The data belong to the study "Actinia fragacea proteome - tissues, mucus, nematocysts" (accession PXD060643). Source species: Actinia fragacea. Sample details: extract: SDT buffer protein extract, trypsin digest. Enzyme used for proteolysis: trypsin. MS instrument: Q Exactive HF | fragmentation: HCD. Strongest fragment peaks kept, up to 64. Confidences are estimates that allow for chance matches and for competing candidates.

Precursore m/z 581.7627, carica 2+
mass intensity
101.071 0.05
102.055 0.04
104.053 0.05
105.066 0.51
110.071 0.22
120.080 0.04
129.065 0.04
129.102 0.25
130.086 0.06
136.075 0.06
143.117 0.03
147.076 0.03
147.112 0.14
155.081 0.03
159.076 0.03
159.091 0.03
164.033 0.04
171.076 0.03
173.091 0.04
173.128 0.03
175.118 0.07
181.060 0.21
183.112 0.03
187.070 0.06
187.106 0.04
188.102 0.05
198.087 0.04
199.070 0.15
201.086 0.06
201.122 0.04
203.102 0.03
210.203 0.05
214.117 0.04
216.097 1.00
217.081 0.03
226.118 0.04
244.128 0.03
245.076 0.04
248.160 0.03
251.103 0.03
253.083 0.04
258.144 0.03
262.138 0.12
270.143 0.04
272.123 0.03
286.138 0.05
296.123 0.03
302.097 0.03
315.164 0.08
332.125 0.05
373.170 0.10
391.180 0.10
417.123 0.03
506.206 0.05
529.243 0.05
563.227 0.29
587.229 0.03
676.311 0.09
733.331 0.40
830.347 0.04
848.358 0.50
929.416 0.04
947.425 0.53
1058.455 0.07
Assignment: SQVDGLGDEDK 0.99
Molecular formula: C46H75N13O22
Theoretical neutral mass: 1161.5150 Da
Precursor mass error: -3.5 ppm
Intensity explained: 67%
Protein: Spectrin beta chain (LOC116290061, A0A6P8HCV3)
Measured neutral mass: 1161.511 Da
Peptide ends: one end was not made by the enzyme
Peak annotations: 101.071 -> imm. Q, 102.055 -> imm. E, 129.102 -> y(1)-H2O, 130.086 -> y(1)-NH3, 147.112 -> y(1), 188.102 -> a(2), 198.087 -> b(2)-H2O, 199.070 -> b(2)-NH3, 216.097 -> b(2), 217.081 -> int DE-CO, 244.128 -> y(2)-H2O, 245.076 -> int DE, 262.138 -> y(2), 272.123 -> int VDG, 286.138 -> int DGL, 302.097 -> int GDE, 315.164 -> b(3), 373.170 -> y(3)-H2O, 391.180 -> y(3), 417.123 -> int GDED, 506.206 -> y(4), 529.243 -> y(10)-H2O^2, 563.227 -> y(5), 676.311 -> y(6), 733.331 -> y(7), 830.347 -> y(8)-H2O, 848.358 -> y(8), 929.416 -> y(9)-H2O, 947.425 -> y(9), 1058.455 -> y(10)-NH3